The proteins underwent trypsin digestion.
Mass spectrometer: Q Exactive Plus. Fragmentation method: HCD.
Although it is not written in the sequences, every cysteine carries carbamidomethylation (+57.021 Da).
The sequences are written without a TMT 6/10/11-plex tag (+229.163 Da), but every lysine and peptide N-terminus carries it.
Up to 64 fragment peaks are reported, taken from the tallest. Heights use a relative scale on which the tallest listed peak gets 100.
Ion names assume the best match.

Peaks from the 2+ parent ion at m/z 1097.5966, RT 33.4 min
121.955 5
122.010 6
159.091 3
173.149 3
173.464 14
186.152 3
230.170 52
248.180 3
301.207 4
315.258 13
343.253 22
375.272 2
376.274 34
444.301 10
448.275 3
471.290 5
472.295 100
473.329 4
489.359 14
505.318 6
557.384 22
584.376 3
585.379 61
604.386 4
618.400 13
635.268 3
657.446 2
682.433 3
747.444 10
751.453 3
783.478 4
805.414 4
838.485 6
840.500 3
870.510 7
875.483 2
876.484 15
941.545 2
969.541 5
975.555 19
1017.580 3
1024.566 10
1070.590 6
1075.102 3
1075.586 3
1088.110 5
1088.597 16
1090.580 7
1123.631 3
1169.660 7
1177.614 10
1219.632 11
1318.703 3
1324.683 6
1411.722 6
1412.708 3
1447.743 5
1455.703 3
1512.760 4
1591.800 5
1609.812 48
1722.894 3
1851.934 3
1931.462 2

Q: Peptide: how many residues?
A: 15 residues.

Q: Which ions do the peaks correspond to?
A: 376.27 is y1 +K; 489.36 is y2 +L; 618.40 is y3 +E; 747.44 is y4 +E; 876.48 is y5 +E; 975.56 is y6 +V; 1090.58 is y7 +D; 1177.61 is y8 +S; 1324.68 is y9 +F; 1411.72 is y10 +S; 1512.76 is y11 +T; 1609.81 is y12 +P; 805.41 is y12++; 1722.89 is y13 +I; 1851.93 is y14 +E; 343.25 is b1 +I; 472.30 is b2 +E; 585.38 is b3 +I; 682.43 is b4 +P; 783.48 is b5 +T; 870.51 is b6 +S; 1017.58 is b7 +F; 1219.63 is b9 +SD; 1318.70 is b10 +V; 1447.74 is b11 +E; 1591.80 is y12-H2O; 315.26 is a1; 444.30 is a2; 557.38 is a3; 1088.60 is precursor-H2O++; 635.27 is int(PTSFSD); 230.17 is whole tag

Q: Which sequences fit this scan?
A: IEIPTSFSDVEEELK
Estimated confidence: 99%
Not ruled out: nothing close

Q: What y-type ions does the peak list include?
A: y1, y2, y3, y4, y5, y6, y7, y8, y9, y10, y11, y12, y13 and y14.

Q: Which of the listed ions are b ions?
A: b1, b2, b3, b4, b5, b6, b7, b9, b10 and b11.

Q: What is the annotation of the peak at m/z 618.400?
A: The annotation at m/z 618.400 is y3, which stands for the last 3 residues (ELK), charge 1+.

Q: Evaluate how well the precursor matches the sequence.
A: The calculated m/z is 1097.5984, so the error is -1.6 ppm.